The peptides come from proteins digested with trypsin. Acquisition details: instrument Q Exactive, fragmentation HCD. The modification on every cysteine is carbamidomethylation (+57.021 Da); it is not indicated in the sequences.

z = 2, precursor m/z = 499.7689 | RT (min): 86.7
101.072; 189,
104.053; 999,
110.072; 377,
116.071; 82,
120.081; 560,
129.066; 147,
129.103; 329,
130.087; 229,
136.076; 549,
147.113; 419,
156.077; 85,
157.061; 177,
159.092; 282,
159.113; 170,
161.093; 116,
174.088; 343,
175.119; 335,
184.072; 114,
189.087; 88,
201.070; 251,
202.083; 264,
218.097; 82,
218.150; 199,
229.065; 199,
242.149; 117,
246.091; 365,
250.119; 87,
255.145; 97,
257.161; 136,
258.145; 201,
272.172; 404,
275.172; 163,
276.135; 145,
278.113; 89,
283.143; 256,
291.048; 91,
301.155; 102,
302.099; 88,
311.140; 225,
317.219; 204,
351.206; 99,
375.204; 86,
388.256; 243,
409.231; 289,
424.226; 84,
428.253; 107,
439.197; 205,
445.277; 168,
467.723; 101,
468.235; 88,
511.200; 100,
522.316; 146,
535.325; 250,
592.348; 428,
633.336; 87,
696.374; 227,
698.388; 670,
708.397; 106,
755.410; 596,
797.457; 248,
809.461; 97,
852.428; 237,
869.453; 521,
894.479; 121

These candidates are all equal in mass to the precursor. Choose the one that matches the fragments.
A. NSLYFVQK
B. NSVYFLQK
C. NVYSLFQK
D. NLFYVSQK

Best fit: B
Ion types: b and y; matched: 5 for A, 9 for B, 4 for C and 4 for D.

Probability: 99%
Explained peaks:
m/z 101.072: Q immonium
m/z 120.081: F immonium
m/z 129.103: y1-H2O
m/z 130.087: y1-NH3
m/z 136.076: Y immonium
m/z 147.113: y1
m/z 174.088: a2
m/z 184.072: b2-H2O
m/z 202.083: b2
m/z 257.161: y2-H2O
m/z 258.145: y2-NH3
m/z 275.172: y2
m/z 283.143: b3-H2O
m/z 301.155: b3
m/z 388.256: y3
m/z 424.226: int YFL
m/z 535.325: y4
m/z 698.388: y5
m/z 797.457: y6
m/z 852.428: b7
Further peaks fit a co-eluting peptide: MNYFQVAK (2+), giving y2 218.150, b2 246.091, y3 317.219, y4 445.277, y5 592.348, y6 755.410, y7 869.453